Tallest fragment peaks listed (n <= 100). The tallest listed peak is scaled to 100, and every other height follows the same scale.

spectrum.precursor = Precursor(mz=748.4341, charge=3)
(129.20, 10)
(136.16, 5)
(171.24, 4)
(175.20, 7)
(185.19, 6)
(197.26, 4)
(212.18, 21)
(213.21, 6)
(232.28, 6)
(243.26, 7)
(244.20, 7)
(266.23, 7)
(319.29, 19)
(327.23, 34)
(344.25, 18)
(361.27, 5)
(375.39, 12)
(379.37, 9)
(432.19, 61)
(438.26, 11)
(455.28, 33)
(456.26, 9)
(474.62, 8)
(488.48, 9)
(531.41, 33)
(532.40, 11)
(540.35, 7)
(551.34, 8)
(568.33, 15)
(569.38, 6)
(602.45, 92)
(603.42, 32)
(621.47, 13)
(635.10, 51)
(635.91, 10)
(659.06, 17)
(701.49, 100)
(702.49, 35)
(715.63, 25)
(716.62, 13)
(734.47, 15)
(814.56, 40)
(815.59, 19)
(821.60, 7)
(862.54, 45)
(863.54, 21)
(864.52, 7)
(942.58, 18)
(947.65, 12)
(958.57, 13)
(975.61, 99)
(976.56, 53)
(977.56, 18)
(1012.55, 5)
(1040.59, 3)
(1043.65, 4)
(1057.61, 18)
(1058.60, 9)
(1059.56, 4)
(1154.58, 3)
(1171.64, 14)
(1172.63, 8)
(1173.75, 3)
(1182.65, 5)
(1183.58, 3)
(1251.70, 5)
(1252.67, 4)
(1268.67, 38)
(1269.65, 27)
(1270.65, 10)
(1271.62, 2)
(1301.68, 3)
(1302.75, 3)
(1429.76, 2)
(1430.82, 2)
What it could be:
#1 KIHQIELIPNDQLVAVISGR	99%
Theoretical neutral mass: 2242.2798 Da
Precursor mass error: +0.3 ppm
Share of listed intensity explained: 74%
Backbone bonds with an ion: 15 of 19
Protein match: Serine/threonine-protein kinase MRCK alpha (CDC42BPA, Q5VT25)
Location: 1267-1286
Observed mass: 2242.280 Da
Order taken from the database: K1-H3, Q4-E6
What each peak is: 175.20 y1, 232.28 y2, 319.29 y3, 432.19 y4, 531.41 y5, 266.23 y5²⁺, 602.45 y6, 701.49 y7, 814.56 y8, 942.58 y9, 1057.61 y10, 1171.64 y11, 1268.67 y12, 635.10 y12²⁺, 379.37 b3, 375.39 b6²⁺, 862.54 b7, 975.61 b8, 488.48 b8²⁺, 1301.68 b11, 1429.76 b12, 715.63 b12²⁺, 821.60 b14²⁺, 1040.59 y10-NH3, 1251.70 y12-NH3, 361.27 b3-H2O, 958.57 b8-NH3, 947.65 a8, 532.40 y5 iso1, 603.42 y6 iso1, 702.49 y7 iso1, 815.59 y8 iso1, 863.54 b7 iso1, 976.56 b8 iso1, 1058.60 y10 iso1, 1172.63 y11 iso1, 1252.67 y12-NH3 iso1, 1269.65 y12 iso1, 1302.75 b11 iso1, 1430.82 b12 iso1

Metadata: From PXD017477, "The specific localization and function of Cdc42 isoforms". The sample derives from Homo sapiens. The study asks whether the two splice isoforms of CDC42, the ubiquitous (CDC42u) and the brain isoform (CDC42b), bind different partners. GFP-tagged constitutively active forms of each isoform, and a GFP-only control, were expressed in HEK cells and pulled down with GFP-Trap beads. Co-precipitated proteins were identified by LC-MS/MS with 4 replicates per condition. Sample details: strain: HEK; material: cell lysate; extract: GFP-Trap immunoprecipitation, on-bead trypsin/LysC digest; time: 2 days after transfection. Proteolysis was carried out with trypsin. Fragmentation: HCD; instrument: Orbitrap Fusion. Fragment masses are of low resolution, good to about 0.5 m/z.